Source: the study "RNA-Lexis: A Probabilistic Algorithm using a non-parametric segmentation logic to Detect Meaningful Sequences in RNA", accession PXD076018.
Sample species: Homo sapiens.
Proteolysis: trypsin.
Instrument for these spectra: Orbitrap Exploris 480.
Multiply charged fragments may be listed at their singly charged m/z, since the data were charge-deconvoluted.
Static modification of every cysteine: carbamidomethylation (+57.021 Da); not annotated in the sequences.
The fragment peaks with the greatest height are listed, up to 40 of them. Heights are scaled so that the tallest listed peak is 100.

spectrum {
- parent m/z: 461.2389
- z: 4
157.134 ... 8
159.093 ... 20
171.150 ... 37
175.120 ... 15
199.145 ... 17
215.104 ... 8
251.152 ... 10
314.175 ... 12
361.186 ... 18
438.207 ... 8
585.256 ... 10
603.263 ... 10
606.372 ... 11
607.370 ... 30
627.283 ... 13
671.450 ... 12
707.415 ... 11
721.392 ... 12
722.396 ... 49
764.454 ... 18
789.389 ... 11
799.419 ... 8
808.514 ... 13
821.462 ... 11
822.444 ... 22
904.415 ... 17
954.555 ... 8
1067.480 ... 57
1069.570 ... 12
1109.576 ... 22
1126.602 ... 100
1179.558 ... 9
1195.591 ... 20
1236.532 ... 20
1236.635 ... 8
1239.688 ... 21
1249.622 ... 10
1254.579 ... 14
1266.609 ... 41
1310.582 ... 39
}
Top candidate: EKESELGDRPLQVGER, probable
Share of listed intensity explained: 28% | Protein match: Structural maintenance of chromosomes flexible hinge domain-containing protein 1 (SMCHD1, A6NHR9) | Observed mass: 1840.926 Da | Order not fixed by the main ion series: E1-E5, R9-V13, G14-E15
Fragment matches:
y1+: 175.120
y3+: 361.186
b5-H2O+: 585.256
b5+: 603.263
y8+: 954.555
y9+: 1069.570
y10-NH3+: 1109.576
y10+: 1126.602
b11-H2O+: 1236.635
y11+: 1239.688